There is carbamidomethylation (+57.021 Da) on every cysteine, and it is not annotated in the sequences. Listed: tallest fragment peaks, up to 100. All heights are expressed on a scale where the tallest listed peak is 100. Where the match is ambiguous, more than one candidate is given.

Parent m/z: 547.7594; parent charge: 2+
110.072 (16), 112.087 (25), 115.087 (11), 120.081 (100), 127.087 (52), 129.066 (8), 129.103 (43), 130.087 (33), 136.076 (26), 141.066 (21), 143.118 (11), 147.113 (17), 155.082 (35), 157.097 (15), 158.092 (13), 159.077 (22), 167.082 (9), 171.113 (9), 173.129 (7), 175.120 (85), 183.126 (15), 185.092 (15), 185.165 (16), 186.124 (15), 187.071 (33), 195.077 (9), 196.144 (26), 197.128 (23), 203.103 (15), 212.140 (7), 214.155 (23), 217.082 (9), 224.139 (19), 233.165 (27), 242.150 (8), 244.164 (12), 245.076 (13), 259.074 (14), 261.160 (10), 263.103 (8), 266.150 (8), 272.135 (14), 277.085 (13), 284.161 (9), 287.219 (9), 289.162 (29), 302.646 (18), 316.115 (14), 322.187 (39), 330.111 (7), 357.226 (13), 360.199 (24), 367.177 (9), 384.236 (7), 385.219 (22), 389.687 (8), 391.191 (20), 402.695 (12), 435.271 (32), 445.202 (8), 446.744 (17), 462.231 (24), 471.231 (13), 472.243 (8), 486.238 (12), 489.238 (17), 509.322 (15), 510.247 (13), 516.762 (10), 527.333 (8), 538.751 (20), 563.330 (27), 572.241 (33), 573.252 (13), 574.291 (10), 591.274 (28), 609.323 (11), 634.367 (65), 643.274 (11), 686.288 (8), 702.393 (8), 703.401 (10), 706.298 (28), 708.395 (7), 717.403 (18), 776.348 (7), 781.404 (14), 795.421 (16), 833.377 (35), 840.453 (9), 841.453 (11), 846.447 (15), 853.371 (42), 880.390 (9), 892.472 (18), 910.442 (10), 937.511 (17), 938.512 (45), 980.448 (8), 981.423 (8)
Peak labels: y1 +R = 175.120; y3 +SE = 391.191; y4 +A = 462.231; y5 +E = 591.274; y6 +D = 706.298; y7 +F = 853.371; b2 +QL = 242.150; y1-NH3 = 158.092; y4-NH3 = 445.202; b2-H2O = 224.139; b4-H2O = 486.238; a2 = 214.155; prec-H2O 2+ = 538.751; internal DEA = 316.115; immonium R-NH3 = 112.087; immonium F = 120.081
Shortlist: {"QLFDEASER": 0.99}
Chemical formula: C46H71N13O18; Precursor error: +0.2 ppm; Bonds covered: 6 of 8; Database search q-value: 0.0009; Source protein: Small ribosomal subunit protein bS1c (LOC100823611, I1H638); Organism: Brachypodium distachyon; Stretches of unproven order: Q1-L2, S7-E8

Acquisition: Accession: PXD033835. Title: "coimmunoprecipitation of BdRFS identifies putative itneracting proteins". Sample species: Brachypodium distachyon. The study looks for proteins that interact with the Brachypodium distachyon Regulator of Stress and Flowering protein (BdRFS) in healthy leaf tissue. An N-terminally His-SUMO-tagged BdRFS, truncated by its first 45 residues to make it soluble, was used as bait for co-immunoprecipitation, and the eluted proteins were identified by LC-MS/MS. Experimental condition: material: leaf; health: healthy; extract: co-immunoprecipitation eluate, in-gel trypsin digest. Proteolysis was carried out with trypsin. Instrument: Q Exactive HF; fragmentation: HCD.